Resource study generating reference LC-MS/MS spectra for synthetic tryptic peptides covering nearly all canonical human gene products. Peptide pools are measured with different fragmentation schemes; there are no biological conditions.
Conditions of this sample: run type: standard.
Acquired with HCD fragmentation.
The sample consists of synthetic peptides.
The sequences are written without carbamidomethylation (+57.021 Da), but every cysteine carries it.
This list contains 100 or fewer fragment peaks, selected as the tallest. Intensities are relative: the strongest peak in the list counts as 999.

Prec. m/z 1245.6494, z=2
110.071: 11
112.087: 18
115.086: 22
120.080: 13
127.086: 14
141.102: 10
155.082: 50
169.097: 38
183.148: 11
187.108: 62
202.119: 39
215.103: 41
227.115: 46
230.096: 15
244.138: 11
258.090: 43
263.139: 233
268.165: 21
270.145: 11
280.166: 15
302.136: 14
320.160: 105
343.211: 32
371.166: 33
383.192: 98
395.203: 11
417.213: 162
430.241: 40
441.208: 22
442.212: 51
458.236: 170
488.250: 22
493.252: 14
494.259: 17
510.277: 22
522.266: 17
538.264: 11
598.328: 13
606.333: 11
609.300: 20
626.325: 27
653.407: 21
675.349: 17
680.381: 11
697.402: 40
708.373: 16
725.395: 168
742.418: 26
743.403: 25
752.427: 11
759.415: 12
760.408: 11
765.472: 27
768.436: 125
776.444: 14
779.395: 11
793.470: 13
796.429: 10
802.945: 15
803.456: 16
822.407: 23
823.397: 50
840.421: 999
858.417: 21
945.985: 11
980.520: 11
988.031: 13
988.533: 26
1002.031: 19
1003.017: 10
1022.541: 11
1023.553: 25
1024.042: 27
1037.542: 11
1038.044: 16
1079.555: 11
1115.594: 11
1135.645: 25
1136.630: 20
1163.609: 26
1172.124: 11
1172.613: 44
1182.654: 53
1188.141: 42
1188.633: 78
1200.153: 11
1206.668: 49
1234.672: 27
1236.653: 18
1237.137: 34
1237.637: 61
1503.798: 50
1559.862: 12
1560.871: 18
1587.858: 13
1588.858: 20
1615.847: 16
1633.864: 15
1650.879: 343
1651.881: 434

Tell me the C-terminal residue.
The residue is phenylalanine (F).

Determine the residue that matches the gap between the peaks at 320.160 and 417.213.
Observed 97.053, residue mass 97.053, matched to proline (P).

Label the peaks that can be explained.
112.087: immonium R-17; 120.080: immonium F; 127.086: int(PG-28); 141.102: int(PA-28); 155.082: int(PG); 169.097: int(PA); 187.108: a2; 215.103: b2; 230.096: int(PC-28); 244.138: int(SR); 258.090: int(PC); 263.139: y2; 268.165: int(PAV); 302.136: b3; 320.160: y3; 343.211: int(VSR); 383.192: int(PAVD); 417.213: y4; 430.241: a4; 441.208: b4-17; 442.212: int(PCLA); 458.236: b4; 488.250: y5; 510.277: int(PAANR); 538.264: b5-17; 598.328: a6; 609.300: b6-17; 626.325: b6; 675.349: b13(2+); 697.402: a7; 708.373: b7-17; 725.395: b7; 760.408: b15(2+); 822.407: b8-18; 823.397: b8-17; 840.421: b8; 858.417: y8; 1002.031: b19(2+); 1037.542: b20(2+); 1038.044: b20(2+) M+1; 1079.555: b11; 1188.141: y23(2+); 1188.633: y23(2+) M+1; 1236.653: precursor-18(2+); 1237.137: precursor-17(2+); 1237.637: precursor-17(2+) M+1; 1615.847: b16-17; 1633.864: y16-17; 1650.879: y16; 1651.881: y16 M+1

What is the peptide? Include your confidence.
DVSRPAVDPAANRLGLPCLAPGPF
Confidence in the match: 0.99

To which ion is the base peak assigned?
m/z 840.421 represents b8, namely the first 8 residues (DVSRPAVD), charge 1+.

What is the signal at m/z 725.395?
m/z 725.395: b7, the first 7 residues (DVSRPAV), charge 1+.

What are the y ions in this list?
y2, y3, y4, y5, y8, y16 and y23.